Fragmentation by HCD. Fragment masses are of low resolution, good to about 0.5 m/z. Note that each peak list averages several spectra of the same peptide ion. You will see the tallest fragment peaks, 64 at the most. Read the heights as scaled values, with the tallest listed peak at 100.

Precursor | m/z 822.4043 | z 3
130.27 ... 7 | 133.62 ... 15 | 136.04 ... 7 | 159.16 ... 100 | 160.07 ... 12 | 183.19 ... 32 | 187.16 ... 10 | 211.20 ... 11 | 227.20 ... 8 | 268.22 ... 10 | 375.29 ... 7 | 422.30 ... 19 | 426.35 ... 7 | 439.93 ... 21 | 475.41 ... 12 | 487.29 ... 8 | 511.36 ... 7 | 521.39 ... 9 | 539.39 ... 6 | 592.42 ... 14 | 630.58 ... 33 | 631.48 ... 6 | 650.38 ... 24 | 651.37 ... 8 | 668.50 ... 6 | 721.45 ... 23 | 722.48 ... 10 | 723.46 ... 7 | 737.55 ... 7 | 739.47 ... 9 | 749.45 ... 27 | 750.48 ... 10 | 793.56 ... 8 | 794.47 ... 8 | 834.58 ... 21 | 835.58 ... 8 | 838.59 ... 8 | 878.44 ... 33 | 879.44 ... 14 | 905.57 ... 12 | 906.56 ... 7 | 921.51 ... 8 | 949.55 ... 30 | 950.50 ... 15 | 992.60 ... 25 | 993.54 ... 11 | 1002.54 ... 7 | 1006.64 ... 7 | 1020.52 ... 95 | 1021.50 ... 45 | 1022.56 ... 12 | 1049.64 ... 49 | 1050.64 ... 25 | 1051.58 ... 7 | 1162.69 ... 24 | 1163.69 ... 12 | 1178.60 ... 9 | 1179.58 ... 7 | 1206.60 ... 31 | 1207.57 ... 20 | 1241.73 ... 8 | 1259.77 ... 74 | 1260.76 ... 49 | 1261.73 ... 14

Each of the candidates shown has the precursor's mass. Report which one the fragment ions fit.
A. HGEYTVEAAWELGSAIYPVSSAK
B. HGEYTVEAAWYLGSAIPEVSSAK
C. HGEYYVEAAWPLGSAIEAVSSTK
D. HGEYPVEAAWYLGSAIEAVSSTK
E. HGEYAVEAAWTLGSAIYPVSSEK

Best fit: C
Matched ions (b and y): 4 for A, 2 for B, 26 for C, 13 for D and 3 for E.

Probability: 0.99
Fragment assignments: Y immonium at 136.04, W immonium at 159.16, b6^2+ at 375.29, y4 at 422.30, b7^2+ at 439.93, b8^2+ at 475.41, b4 at 487.29, y5 at 521.39, y6 at 592.42, y13^2+ at 630.58, b5 at 650.38, b5 isotope at 651.37, y7 at 721.45, y7 isotope at 722.48, b13^2+ at 737.55, b6 at 749.45, b6 isotope at 750.48, y8 at 834.58, y8 isotope at 835.58, b7 at 878.44, b7 isotope at 879.44, y9 at 905.57, y9 isotope at 906.56, a8 at 921.51, b8 at 949.55, b8 isotope at 950.50, y10 at 992.60, y10 isotope at 993.54, b9-H2O at 1002.54, b9 at 1020.52, b9 isotope at 1021.50, y11 at 1049.64, y11 isotope at 1050.64, y12 at 1162.69, y12 isotope at 1163.69, a10 at 1178.60, b10 at 1206.60, b10 isotope at 1207.57, y13-H2O at 1241.73, y13 at 1259.77, y13 isotope at 1260.76